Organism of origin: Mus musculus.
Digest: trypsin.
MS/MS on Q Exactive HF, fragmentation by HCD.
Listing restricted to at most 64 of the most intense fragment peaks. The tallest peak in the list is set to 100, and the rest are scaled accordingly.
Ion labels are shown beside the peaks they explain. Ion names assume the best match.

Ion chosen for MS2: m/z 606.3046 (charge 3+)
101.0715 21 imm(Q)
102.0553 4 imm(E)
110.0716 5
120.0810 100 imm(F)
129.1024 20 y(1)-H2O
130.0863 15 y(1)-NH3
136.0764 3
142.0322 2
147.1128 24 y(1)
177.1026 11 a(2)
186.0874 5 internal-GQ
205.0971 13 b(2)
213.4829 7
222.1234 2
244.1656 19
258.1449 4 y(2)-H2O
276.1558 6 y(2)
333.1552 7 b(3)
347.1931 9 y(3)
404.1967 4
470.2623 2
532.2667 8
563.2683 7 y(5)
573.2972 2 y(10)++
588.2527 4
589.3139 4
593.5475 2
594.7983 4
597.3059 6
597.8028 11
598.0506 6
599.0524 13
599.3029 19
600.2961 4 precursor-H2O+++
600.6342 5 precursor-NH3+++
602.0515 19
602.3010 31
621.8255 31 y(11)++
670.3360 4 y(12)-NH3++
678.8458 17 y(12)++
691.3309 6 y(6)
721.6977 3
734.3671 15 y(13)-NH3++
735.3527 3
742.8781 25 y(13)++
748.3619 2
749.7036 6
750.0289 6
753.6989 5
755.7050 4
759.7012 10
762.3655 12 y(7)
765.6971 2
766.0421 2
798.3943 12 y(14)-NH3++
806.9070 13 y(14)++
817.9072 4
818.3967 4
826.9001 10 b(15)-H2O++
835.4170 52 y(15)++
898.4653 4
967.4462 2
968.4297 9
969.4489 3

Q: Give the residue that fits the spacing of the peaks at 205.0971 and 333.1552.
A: Gap 128.0581: glutamine (Q), residue mass 128.0586.

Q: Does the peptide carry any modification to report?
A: No, none.

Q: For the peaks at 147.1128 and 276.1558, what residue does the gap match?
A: Here the gap is 129.0430, a match for glutamate (E) with its residue mass of 129.0426.

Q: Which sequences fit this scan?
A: FGQQNPRQVAQSEAEK
Conf.: very strong, 99%
Other possibilities: -

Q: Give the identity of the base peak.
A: The signal at m/z 120.0810 is annotated imm(F): the immonium ion of phenylalanine.

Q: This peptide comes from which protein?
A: Zinc finger CCCH domain-containing protein 15 (Zc3h15, Q3TIV5), residues 52 to 67.

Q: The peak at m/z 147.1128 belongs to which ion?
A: The ion y(1) accounts for m/z 147.1128: the last residue (K), charge 1+.

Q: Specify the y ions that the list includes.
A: y1, y2, y3, y5, y6, y7, y10, y11, y12, y13, y14 and y15.